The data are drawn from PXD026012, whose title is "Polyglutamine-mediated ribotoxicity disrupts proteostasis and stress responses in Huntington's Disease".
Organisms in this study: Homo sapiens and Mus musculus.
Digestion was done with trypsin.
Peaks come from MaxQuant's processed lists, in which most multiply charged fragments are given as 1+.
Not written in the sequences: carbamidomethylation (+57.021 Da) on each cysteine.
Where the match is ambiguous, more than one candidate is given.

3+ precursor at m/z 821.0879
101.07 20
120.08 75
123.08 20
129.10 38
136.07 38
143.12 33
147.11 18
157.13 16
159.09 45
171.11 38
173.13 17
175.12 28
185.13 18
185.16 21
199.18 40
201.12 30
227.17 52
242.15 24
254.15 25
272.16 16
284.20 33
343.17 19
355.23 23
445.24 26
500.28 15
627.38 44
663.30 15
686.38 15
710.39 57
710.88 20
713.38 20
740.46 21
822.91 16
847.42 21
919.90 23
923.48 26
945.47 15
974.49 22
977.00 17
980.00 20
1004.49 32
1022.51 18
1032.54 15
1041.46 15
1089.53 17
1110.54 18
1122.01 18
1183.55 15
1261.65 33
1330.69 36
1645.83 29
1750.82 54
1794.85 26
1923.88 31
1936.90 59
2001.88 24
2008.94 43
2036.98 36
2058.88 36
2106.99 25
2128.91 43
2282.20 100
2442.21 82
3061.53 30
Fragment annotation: {"y1-H2O": 129.10, "a2": 143.12, "y1": 147.11, "Imm-W": 159.09, "b2": 171.11, "y2-NH3": 201.12, "internal AVA": 242.15, "b3": 284.20, "b4": 355.23, "y5-H2O": 500.28, "b9": 945.47, "y9-NH3": 974.49, "y18 2+": 1004.49, "y20 2+": 1089.53, "y12": 1330.69, "y16": 1750.82, "y17": 1936.90, "y19": 2106.99}
Suggested sequence: GILAVAWSM[Oxidation]ADPELLLSCGKDAK (prob. 90%)
Elemental formula: C108H177N27O34S2
Error: +1.1 ppm
Share of listed intensity explained: 29%
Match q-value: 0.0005